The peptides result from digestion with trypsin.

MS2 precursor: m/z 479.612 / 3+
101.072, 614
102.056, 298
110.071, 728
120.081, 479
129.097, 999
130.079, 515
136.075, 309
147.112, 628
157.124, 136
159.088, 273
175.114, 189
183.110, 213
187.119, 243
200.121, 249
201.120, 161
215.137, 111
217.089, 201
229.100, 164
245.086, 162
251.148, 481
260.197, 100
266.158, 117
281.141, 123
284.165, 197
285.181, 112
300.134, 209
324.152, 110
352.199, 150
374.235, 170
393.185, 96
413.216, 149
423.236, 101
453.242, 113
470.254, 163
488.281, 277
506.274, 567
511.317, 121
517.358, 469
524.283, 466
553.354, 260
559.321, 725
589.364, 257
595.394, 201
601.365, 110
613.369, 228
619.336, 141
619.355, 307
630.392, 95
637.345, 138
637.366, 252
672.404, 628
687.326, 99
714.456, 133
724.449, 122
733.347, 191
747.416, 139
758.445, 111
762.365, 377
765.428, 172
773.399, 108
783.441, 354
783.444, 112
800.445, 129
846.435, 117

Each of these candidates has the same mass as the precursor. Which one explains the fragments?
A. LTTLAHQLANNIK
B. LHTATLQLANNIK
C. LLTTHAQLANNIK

Answer: B (LHTATLQLANNIK). The b and y ions that match come to 9 for A, 12 for B and 8 for C.

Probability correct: 99%
Fragment annotation:
mz,ion
101.072,imm Q
110.071,imm H
147.112,y1
251.148,b2
260.197,y2
352.199,b3
374.235,y3
413.216,internal LANN
423.236,b4
488.281,y4
506.274,b5-18
524.283,b5
559.321,y5
619.355,b6-18
637.345,b12-17^2
637.366,b6
672.404,y6
747.416,b7-18
765.428,b7
783.441,y7-17